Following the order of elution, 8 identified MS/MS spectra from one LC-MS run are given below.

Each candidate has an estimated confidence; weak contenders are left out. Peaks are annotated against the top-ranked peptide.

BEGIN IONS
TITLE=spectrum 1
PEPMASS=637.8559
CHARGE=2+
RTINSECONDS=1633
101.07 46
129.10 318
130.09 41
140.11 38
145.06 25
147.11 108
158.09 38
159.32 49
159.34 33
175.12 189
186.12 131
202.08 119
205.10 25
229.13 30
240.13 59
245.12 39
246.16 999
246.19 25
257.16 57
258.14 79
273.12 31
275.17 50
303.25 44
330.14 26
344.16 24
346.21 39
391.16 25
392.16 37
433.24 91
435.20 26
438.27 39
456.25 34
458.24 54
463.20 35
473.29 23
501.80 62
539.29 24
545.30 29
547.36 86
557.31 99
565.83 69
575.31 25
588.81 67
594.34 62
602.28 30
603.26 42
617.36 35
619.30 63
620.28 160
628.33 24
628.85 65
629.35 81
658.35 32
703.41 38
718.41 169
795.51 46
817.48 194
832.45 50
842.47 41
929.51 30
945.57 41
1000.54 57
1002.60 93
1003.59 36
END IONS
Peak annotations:
  147.11 y1+
  275.17 y2+
  346.21 y3+
  433.24 y4+
  617.36 y5+
  718.41 y6+
  817.48 y7+
  945.57 y8+
  473.29 y8++
  1002.60 y9+
  501.80 y9++
  565.83 y11++
  594.34 y12++
  145.06 b2+
  202.08 b3+
  273.12 b4+
  330.14 b5+
  458.24 b6+
  557.31 b7+
  658.35 b8+
  842.47 b9+
  929.51 b10+
  1000.54 b11+
  129.10 y1-H2O+
  130.09 y1-NH3+
  257.16 y2-H2O+
  258.14 y2-NH3+
  539.29 b7-H2O+
  456.25 b10-H2O++
  245.12 a4+
  628.85 parent-H2O++
  629.35 parent-NH3++
  101.07 Q immonium
Best candidate: SGGAGKVTK(+56.03)SAQK, probability 90%

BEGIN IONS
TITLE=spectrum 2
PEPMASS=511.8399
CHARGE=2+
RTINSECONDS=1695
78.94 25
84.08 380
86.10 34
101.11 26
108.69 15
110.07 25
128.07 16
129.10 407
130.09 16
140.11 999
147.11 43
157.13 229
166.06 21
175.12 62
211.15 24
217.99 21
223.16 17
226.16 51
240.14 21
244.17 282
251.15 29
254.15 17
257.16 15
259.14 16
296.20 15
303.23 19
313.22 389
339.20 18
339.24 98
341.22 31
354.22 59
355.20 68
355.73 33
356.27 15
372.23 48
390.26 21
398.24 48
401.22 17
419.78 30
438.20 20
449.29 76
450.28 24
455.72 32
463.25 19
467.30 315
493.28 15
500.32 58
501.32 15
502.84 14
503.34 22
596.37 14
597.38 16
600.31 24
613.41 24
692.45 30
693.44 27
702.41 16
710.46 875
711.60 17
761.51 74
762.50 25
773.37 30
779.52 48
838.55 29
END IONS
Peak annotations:
  147.11 y1+
  244.17 y2+
  372.23 y3+
  500.32 y4+
  613.41 y5+
  710.46 y6+
  355.73 y6++
  838.55 y7+
  419.78 y7++
  313.22 b2+
  779.52 b6+
  390.26 b6++
  129.10 y1-H2O+
  130.09 y1-NH3+
  226.16 y2-H2O+
  354.22 y3-H2O+
  355.20 y3-NH3+
  693.44 y6-NH3+
  296.20 b2-NH3+
  761.51 b6-H2O+
  157.13 a1+
  502.84 parent-H2O++
  211.15 internal PL
  257.16 internal KQ
  339.24 internal KPL
  467.30 internal PLKQ
  84.08 K-NH3 immonium
  86.10 L/I immonium
  101.11 K immonium
Best candidate: K(+56.03)KPLKQPK, probability 85%; else (+56.03)-KKPLKQPK, probability 5%

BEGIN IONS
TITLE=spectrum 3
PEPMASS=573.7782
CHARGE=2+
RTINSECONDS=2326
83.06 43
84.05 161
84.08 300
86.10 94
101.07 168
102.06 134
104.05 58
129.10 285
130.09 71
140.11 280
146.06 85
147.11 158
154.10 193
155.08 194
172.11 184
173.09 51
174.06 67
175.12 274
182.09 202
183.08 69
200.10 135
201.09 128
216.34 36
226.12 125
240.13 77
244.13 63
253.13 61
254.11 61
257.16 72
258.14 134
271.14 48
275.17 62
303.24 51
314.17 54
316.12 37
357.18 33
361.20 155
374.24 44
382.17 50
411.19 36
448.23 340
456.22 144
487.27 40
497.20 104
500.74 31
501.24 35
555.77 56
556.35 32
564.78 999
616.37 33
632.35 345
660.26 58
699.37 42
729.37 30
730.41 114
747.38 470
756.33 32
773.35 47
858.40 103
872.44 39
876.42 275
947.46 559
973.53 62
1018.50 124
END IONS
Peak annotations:
  175.12 y1+
  361.20 y2+
  448.23 y3+
  632.35 y4+
  747.38 y5+
  876.42 y6+
  947.46 y7+
  1018.50 y8+
  200.10 b2+
  271.14 b3+
  729.37 y5-H2O+
  500.74 y8-H2O++
  182.09 b2-H2O+
  183.08 b2-NH3+
  253.13 b3-H2O+
  254.11 b3-NH3+
  382.17 b4-H2O+
  497.20 b5-H2O+
  101.07 a1+
  172.11 a2+
  564.78 parent-H2O++
  173.09 internal AE-CO
  201.09 internal AE
  316.12 internal AED
  84.05 E-H2O immonium
  102.06 E immonium
  501.24 y8-H2O++ M+1
Best candidate: QAAEDK(+56.03)SWR, probability 90%

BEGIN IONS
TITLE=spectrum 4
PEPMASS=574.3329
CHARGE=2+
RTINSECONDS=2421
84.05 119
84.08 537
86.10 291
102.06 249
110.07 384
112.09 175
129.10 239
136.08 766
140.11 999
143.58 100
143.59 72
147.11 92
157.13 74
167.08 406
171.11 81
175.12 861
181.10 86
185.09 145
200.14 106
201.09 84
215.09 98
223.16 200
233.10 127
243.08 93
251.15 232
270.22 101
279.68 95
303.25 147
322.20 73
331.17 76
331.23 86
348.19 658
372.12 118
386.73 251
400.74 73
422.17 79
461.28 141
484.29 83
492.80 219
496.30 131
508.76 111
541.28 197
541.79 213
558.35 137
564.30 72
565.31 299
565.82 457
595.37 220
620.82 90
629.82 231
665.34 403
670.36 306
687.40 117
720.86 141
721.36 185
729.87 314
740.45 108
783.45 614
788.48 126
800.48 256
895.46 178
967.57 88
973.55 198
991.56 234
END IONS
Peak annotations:
  175.12 y1+
  558.35 y4+
  279.68 y4++
  687.40 y5+
  800.48 y6+
  400.74 y6++
  492.80 y7++
  348.19 b2+
  461.28 b3+
  973.55 b7+
  670.36 y5-NH3+
  783.45 y6-NH3+
  967.57 y7-NH3+
  484.29 y7-NH3++
  331.17 b2-NH3+
  565.82 parent-NH3++
  84.05 E-H2O immonium
  86.10 L/I immonium
  102.06 E immonium
  112.09 R-NH3 immonium
  136.08 Y immonium
Best candidate: YK(+56.03)IENIRR, probability 90%

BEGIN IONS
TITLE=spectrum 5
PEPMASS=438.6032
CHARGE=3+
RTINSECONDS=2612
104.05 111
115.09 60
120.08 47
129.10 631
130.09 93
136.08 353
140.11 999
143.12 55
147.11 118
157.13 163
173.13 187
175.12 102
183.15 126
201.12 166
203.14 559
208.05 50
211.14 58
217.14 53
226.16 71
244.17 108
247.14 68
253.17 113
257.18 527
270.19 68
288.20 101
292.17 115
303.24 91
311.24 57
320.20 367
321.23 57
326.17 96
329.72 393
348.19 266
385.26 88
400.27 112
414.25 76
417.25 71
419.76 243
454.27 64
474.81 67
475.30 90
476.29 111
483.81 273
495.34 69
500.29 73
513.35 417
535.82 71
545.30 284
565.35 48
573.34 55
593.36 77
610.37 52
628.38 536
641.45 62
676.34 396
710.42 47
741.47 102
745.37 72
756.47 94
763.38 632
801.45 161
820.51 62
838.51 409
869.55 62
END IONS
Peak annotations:
  147.11 y1+
  244.17 y2+
  400.27 y3+
  513.35 y4+
  257.18 y4++
  628.38 y5+
  741.47 y6+
  838.51 y7+
  419.76 y7++
  483.81 y8++
  565.35 y9++
  348.19 b2+
  476.29 b3+
  573.34 b4+
  801.45 b6+
  535.82 b8++
  129.10 y1-H2O+
  130.09 y1-NH3+
  226.16 y2-H2O+
  495.34 y4-H2O+
  610.37 y5-H2O+
  820.51 y7-H2O+
  474.81 y8-H2O++
  475.30 y8-NH3++
  157.13 a1+
  320.20 a2+
  183.15 internal PL-CO
  211.14 internal PL
  270.19 internal LR
  292.17 internal YK
  326.17 internal PLD
  454.27 internal KPLD
  136.08 Y immonium
Best candidate: K(+56.03)YKPLDLRPK, probability 90%

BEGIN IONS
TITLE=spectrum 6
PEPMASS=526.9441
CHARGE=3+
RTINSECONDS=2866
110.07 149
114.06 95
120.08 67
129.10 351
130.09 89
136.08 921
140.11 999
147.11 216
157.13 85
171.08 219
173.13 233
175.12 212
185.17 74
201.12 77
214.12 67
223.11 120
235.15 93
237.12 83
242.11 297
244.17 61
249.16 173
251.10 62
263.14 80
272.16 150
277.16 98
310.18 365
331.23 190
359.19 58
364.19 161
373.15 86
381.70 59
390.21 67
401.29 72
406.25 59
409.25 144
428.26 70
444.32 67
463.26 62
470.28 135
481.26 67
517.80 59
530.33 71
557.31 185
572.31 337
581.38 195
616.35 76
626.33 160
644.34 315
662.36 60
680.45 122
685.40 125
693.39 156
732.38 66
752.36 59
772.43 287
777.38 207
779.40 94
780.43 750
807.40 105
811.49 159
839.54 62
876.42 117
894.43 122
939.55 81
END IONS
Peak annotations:
  147.11 y1+
  310.18 y2+
  409.25 y3+
  572.31 y4+
  685.40 y5+
  772.43 y6+
  428.26 b3+
  557.31 b4+
  644.34 b5+
  807.40 b6+
  894.43 b7+
  129.10 y1-H2O+
  130.09 y1-NH3+
  626.33 b5-H2O+
  876.42 b7-H2O+
  779.40 a6+
  364.19 internal YSI
  463.26 internal SIYV
  470.28 internal RK(+56.03)E
  136.08 Y immonium
Best candidate: SRK(+56.03)ESYSIYVYK, probability 90%

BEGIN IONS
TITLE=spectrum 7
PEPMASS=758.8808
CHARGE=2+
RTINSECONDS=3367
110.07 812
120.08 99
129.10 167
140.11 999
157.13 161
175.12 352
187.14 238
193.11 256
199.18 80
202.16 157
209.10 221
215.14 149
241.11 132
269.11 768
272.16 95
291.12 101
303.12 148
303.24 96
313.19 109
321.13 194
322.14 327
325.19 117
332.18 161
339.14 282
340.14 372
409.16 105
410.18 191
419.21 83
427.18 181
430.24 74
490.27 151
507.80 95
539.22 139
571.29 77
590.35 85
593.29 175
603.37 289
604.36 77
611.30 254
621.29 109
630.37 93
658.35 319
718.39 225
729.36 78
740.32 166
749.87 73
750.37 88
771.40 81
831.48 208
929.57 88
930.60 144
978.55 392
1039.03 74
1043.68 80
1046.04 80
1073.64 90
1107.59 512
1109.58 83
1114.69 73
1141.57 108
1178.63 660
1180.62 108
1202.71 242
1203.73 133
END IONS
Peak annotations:
  175.12 y1+
  603.37 y4+
  718.39 y5+
  831.48 y6+
  978.55 y7+
  1107.59 y8+
  1178.63 y9+
  658.35 y10++
  339.14 b3+
  410.18 b4+
  539.22 b5+
  321.13 b3-H2O+
  749.87 parent-H2O++
  750.37 parent-NH3++
  110.07 H immonium
  120.08 F immonium
Best candidate: NSHAEFLDIMK(+56.03)R, probability 90%

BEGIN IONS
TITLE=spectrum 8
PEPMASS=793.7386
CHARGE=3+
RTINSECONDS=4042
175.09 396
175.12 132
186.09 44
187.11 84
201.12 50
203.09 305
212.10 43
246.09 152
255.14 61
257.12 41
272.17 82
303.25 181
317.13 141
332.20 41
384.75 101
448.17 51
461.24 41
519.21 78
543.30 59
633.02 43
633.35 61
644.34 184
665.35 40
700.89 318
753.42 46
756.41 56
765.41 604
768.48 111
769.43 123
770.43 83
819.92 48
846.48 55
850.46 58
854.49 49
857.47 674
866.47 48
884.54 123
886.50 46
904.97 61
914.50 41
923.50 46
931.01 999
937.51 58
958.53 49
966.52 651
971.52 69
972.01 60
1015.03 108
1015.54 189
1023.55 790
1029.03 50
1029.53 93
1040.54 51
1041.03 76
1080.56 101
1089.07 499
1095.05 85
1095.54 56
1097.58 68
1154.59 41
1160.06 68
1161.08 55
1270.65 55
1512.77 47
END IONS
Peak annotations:
  175.12 y1+
  272.17 y2+
  768.48 y6+
  384.75 y6++
  543.30 y9++
  644.34 y11++
  700.89 y12++
  765.41 y13++
  857.47 y14++
  931.01 y15++
  966.52 y16++
  1023.55 y17++
  1089.07 y18++
  1154.59 y19++
  203.09 b2+
  448.17 b4+
  519.21 b5+
  255.14 y2-NH3+
  1270.65 y11-NH3+
  1512.77 y13-NH3+
  756.41 y13-H2O++
  1015.03 y17-NH3++
  1080.56 y18-NH3++
  175.09 a2+
  186.09 internal NA
  246.09 internal MN
  317.13 internal MNA
  332.20 internal FK(+56.03)
  461.24 internal FK(+56.03)E
  1015.54 y17-NH3++ M+1
Best candidate: AMMNAFK(+56.03)EITTMADRINLPR, probability 90%

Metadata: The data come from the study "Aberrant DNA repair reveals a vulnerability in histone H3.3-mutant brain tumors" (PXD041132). Organism(s): Homo sapiens. Recorded for this sample: strain: U2OS; material: cells (histone gel bands from total extract). Proteins were subjected to digestion with trypsin. The mass spectrometer used was Q Exactive HF, with HCD as the fragmentation method.